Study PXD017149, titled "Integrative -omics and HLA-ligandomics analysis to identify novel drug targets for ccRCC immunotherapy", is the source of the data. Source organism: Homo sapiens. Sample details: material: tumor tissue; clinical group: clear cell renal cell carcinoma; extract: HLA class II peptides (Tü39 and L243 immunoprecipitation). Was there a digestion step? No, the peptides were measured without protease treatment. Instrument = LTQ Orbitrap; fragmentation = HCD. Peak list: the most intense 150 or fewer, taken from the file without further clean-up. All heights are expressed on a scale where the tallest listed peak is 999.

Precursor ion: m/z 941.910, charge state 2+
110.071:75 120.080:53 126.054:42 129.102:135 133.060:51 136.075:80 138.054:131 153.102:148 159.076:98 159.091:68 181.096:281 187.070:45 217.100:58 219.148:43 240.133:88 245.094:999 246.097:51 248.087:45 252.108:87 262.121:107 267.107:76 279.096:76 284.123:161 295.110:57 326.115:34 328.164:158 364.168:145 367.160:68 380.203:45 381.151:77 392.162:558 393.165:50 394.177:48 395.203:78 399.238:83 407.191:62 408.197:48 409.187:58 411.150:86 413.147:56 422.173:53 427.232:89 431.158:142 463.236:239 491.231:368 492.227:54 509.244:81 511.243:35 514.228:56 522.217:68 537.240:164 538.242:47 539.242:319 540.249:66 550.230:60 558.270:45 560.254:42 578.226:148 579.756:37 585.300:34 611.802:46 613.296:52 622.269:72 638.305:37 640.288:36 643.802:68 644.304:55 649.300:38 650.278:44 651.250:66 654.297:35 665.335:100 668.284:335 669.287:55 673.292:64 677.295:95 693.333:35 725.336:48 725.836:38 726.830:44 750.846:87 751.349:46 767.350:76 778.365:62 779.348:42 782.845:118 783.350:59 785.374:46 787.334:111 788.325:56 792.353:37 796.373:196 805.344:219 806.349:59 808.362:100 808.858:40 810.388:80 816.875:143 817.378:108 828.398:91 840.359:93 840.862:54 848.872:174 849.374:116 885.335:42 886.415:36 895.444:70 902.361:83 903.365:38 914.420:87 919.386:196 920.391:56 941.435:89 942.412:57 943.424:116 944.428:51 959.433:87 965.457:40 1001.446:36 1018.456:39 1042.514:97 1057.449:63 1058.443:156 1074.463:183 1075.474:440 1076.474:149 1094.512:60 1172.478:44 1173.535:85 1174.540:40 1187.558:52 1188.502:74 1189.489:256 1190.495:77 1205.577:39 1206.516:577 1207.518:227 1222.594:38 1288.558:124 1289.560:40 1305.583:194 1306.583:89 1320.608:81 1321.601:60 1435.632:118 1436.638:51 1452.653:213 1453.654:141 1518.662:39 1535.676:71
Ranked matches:
1. DAPM[+15.9949]FVMGVNHEKYDN	0.99
Modifications: oxidation on M4 | Calculated mass: 1881.8026 Da | Matched intensity: 63% | Cleavages seen: 14 of 15 | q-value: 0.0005 | From protein: Glyceraldehyde-3-phosphate dehydrogenase (GAPDH, P04406) | Taxon: Homo sapiens | Precursor neutral mass: 1881.805 Da
Fragment ions: 245.094 int. PM[+15.9949]; 1206.516 y10; 392.162 int. PM[+15.9949]F; 1075.474 y9; 491.231 int. PM[+15.9949]FV; 668.284 y5; 539.242 y4; 1189.489 y10-NH3; 1207.518 y10+i; 805.344 y6; 1452.653 y12; 919.386 y7; 1305.583 y11; 848.872 y14²⁺; 284.123 b3; 1058.443 y9-NH3; 1076.474 y9+i; 578.226 b5; 816.875 y14-CH4SO²⁺; 431.158 b4; 1453.654 y12+i; 1288.558 y11-NH3; 1435.632 y12-NH3; 849.374 y14²⁺+i; 787.334 y6-H2O; 817.378 y14-CH4SO²⁺+i; 159.076 a2; 677.295 b6; 840.359 y14-NH3²⁺; 1306.583 y11+i; 252.108 int. NH; 411.150 y3; 902.361 y7-NH3; 509.244 int. NHEK; 136.075 Y immonium; 395.203 int. HEK; 381.151 int. NHE; 1190.495 y10-NH3+i; 279.096 int. YD; 267.107 int. HE; 110.071 H immonium; 1188.502 y10-H2O; 622.269 int. PM[+15.9949]FVM; 367.160 b4-CH4SO; 522.217 y4-NH3; 540.249 y4+i; 407.191 int. KYD; 550.230 a5; 806.349 y6+i; 217.100 int. PM[+15.9949]-CO; 295.110 int. M[+15.9949]F; 514.228 b5-CH4SO; 920.391 y7+i; 413.147 b4-H2O; 788.325 y6-NH3; 669.287 y5+i; 840.862 y14-NH3²⁺+i; 120.080 F immonium; 613.296 b6-CH4SO; 133.060 y1; 246.097 int. PM[+15.9949]+i; 1436.638 y12-NH3+i; 393.165 int. PM[+15.9949]F+i; 408.197 int. GVNH; 394.177 int. M[+15.9949]FV; 187.070 b2; 248.087 y2; 650.278 y5-H2O; 726.830 y12²⁺; 1289.560 y11-NH3+i; 1018.456 y8; 903.365 y7-NH3+i; 649.300 a6